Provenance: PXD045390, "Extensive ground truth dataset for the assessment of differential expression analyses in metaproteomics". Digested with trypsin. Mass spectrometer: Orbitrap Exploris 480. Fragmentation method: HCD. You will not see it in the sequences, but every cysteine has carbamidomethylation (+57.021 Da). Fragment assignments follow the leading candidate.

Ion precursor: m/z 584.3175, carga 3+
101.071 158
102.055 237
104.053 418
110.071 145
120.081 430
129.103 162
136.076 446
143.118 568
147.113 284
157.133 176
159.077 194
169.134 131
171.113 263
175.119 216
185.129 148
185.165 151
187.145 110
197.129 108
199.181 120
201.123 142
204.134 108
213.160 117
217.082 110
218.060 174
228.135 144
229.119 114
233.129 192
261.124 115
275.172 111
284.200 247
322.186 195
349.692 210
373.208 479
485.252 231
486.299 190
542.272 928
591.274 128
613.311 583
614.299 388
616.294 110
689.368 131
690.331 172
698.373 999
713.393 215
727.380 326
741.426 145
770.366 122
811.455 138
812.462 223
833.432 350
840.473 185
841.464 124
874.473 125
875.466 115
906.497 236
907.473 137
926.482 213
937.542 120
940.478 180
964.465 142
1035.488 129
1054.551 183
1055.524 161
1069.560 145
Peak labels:
147.113  y1
373.208  y3
486.299  y4
698.373  y6
349.692  y6(2+)
811.455  y7
926.482  y8
1054.551  y10
171.113  b2
284.200  b3
940.478  b10
129.103  y1-H2O
143.118  a2
102.055  imm. E
Best match: GIIVANEGADLPDLPEK, 85%
Modifications: none
Elemental formula: C77H127N19O27
Calculated mass: 1749.9149 Da
Explained intensity: 30%
Bond coverage: 9 of 16
Order not shown by the fragments: G1-I2, V4-E7, G8-A9, P12-D13, P15-E16